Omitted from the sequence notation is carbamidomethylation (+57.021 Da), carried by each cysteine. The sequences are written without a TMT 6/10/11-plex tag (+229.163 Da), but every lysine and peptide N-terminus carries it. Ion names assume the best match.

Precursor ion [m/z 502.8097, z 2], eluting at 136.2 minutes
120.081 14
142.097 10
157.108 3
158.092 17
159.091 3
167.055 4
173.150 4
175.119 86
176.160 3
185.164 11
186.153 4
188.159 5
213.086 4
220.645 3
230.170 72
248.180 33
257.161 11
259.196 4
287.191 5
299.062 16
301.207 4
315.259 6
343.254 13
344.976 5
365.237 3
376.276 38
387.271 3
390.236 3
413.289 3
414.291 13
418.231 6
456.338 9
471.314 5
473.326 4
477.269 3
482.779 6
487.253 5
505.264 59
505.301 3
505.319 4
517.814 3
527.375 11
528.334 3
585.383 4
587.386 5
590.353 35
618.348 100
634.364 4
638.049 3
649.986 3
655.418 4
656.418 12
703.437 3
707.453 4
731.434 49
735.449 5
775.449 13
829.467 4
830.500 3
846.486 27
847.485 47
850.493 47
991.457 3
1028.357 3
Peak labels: y1-H2O at 157.108 | y1-NH3 at 158.092 | y1 at 175.119 | tag ion at 230.170 | y2-NH3 at 257.161 | a1 at 259.196 | b1 at 287.191 | y3 at 387.271 | a2 at 390.236 | b2 at 418.231 | a3 at 477.269 | b3-H2O at 487.253 | b3 at 505.264 | y5 at 587.386 | a4 at 590.353 | b4 at 618.348 | a5 at 703.437 | b5 at 731.434 | b6 at 830.500
Rank 1: GMSLLVR - 0.95
Theoretical neutral mass: 1003.6051 Da
Share of listed intensity explained: 53%
Cleavages seen: 6 of 6
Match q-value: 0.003
Measured neutral mass: 1003.605 Da
Stretches of unproven order: none

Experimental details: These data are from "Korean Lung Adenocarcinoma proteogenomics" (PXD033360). Species of origin: Homo sapiens. Sample conditions: material: lung tissue; clinical group: never-smoker lung adenocarcinoma without EGFR or ALK alteration; extract: tryptic peptides, high-pH reversed-phase fraction, global proteome; fraction: 19. The peptides result from digestion with trypsin. Acquisition: HCD on Q Exactive.